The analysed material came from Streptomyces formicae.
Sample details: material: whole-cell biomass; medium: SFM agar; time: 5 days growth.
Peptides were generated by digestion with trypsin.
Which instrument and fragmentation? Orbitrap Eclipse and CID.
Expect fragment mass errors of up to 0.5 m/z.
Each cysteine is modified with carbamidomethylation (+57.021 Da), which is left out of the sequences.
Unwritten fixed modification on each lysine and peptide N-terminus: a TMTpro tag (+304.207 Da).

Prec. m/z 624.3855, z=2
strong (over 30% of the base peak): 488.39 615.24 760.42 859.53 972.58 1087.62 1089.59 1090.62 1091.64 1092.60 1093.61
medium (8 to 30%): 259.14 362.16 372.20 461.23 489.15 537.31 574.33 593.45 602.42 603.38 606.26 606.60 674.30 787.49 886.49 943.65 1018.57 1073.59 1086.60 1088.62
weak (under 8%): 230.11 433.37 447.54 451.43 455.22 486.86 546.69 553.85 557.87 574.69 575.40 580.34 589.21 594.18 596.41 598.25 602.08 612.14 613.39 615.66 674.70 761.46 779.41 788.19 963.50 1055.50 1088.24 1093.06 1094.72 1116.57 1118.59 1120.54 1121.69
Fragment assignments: b5 = 760.42; y4 = 488.39; b6 = 859.53; prec-H2O 2+ = 615.24; b7 = 972.58; y7 = 787.49; b2 = 461.23; b8 = 1073.59; y8 = 886.49; b1 = 362.16; b3 = 574.33; y6 = 674.30; y3-NH3 = 372.20; y2-NH3 = 259.14; b4-H2O = 613.39; a2 = 433.37; b8-H2O = 1055.50; b5 isotope = 761.46
Putative peptide: GVLGEVLTR
Probability correct: 99%
PTMs: only the fixed ones; Formula: C49[13C]7H99N13[15N]2O16; Theoretical neutral mass: 1246.7570 Da; Error: -0.4 ppm; From protein: Transcriptional regulator, MarR family (KY5_3848c, A0A291QBI0); Position in protein: 154-162; Species: Streptomyces formicae; Precursor neutral mass: 1246.756 Da